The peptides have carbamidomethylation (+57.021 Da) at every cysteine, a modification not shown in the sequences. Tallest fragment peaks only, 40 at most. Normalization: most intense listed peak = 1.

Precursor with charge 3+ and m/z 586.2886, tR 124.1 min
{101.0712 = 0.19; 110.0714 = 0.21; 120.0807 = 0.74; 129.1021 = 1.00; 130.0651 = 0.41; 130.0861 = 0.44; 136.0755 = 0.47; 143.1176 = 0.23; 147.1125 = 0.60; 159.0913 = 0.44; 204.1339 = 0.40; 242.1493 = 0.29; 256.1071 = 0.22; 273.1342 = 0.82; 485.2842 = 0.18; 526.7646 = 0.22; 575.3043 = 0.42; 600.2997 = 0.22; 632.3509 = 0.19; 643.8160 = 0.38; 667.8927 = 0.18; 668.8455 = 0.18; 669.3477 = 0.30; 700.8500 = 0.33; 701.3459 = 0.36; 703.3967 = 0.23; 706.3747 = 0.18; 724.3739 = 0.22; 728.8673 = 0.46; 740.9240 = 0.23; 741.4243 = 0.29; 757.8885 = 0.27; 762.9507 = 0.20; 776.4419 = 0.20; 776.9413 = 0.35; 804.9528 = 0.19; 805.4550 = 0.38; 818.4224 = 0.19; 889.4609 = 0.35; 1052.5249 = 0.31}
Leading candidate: NWGLSFYADKPETTK - near certain, 99%
Modifications: none | Chemical formula: C81H117N19O25 | Calculated monoisotopic mass: 1755.8468 Da | Explained intensity: 54% | Backbone bonds with an ion: 9 of 14 | Measured neutral mass: 1755.844 Da
Annotation:
{101.0712 = 0.19 <?>; 110.0714 = 0.21 <?>; 120.0807 = 0.74 <immonium F>; 129.1021 = 1.00 <y1-H2O>; 130.0651 = 0.41 <?>; 130.0861 = 0.44 <y1-NH3>; 136.0755 = 0.47 <immonium Y>; 143.1176 = 0.23 <?>; 147.1125 = 0.60 <y1>; 159.0913 = 0.44 <immonium W>; 204.1339 = 0.40 <?>; 242.1493 = 0.29 <?>; 256.1071 = 0.22 <?>; 273.1342 = 0.82 <a2>; 485.2842 = 0.18 <?>; 526.7646 = 0.22 <y9 2+>; 575.3043 = 0.42 <y5>; 600.2997 = 0.22 <y10 2+>; 632.3509 = 0.19 <?>; 643.8160 = 0.38 <y11 2+>; 667.8927 = 0.18 <?>; 668.8455 = 0.18 <?>; 669.3477 = 0.30 <?>; 700.8500 = 0.33 <?>; 701.3459 = 0.36 <?>; 703.3967 = 0.23 <y6>; 706.3747 = 0.18 <?>; 724.3739 = 0.22 <?>; 728.8673 = 0.46 <y13 2+>; 740.9240 = 0.23 <?>; 741.4243 = 0.29 <?>; 757.8885 = 0.27 <?>; 762.9507 = 0.20 <?>; 776.4419 = 0.20 <?>; 776.9413 = 0.35 <?>; 804.9528 = 0.19 <?>; 805.4550 = 0.38 <?>; 818.4224 = 0.19 <y7>; 889.4609 = 0.35 <y8>; 1052.5249 = 0.31 <y9>}

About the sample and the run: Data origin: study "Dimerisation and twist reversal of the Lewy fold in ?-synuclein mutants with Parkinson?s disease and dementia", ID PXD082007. Species: Homo sapiens. Conditions of this sample: material: brain; extract: sarkosyl-insoluble fraction; method: label-free LC-MS/MS, Q Exactive Plus. The protein sample was treated with trypsin for digestion. The experiment used HCD for fragmentation.